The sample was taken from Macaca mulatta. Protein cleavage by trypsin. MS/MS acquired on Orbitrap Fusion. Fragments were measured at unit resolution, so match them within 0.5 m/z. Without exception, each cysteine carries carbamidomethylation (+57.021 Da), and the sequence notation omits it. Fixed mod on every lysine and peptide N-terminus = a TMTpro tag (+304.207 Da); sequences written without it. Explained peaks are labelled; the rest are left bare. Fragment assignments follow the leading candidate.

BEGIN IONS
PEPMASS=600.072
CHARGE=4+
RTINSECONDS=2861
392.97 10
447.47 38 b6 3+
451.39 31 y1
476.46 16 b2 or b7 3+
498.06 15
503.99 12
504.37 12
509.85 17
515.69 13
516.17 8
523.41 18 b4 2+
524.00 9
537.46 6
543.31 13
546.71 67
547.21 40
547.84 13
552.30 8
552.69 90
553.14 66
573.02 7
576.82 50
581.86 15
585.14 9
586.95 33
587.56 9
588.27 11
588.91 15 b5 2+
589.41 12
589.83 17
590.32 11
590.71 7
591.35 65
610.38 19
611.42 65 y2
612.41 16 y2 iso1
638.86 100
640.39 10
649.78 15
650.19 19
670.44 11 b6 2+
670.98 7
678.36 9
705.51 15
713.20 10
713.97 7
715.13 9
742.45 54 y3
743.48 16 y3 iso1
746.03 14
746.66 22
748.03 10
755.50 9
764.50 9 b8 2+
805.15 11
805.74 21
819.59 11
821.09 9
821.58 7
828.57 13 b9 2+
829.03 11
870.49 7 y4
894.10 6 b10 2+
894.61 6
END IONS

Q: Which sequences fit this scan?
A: GNKHMYSTQMCK 0.99

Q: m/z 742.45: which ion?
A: Peak at m/z 742.45, assigned y3: the last 3 residues (MCK), charge 1+.

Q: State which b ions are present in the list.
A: b4, b5, b6, b8, b9 and b10.

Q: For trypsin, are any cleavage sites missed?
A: Number missed: 1, directly after K3.

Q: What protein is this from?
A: Prostate and testis expressed 4 (PATE4, G7NCX6), residues 59 to 70.